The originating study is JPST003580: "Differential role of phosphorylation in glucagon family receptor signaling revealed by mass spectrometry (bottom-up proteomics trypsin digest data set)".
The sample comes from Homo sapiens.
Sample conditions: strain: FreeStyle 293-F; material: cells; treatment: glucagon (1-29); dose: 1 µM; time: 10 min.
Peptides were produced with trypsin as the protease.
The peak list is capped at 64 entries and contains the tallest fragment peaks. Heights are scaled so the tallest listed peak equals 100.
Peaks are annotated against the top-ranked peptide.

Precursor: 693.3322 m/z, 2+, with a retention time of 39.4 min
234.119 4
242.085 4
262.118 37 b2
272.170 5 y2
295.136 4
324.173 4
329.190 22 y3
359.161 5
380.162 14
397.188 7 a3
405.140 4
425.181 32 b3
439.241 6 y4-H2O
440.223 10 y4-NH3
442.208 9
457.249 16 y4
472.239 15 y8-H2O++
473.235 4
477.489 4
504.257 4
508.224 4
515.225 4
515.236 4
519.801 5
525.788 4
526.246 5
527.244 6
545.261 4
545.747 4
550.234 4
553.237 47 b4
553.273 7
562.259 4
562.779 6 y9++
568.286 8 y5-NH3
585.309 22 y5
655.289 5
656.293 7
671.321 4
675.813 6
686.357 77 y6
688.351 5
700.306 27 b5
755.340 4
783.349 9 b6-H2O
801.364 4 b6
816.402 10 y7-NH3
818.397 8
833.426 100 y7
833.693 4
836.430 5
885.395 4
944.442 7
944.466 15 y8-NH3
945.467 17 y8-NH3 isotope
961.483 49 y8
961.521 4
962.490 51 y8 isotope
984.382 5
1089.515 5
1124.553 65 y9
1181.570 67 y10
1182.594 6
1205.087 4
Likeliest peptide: (cam)-FGYQFTQQGPR, fairly high, 90%
Chemical formula: C63H88N18O18
Theoretical neutral mass: 1384.6524 Da
Explained intensity: 79%
From protein: Tropomodulin-3 (TMOD3, Q9NYL9)
Residues: 318-328
Order taken from the database: P10-R11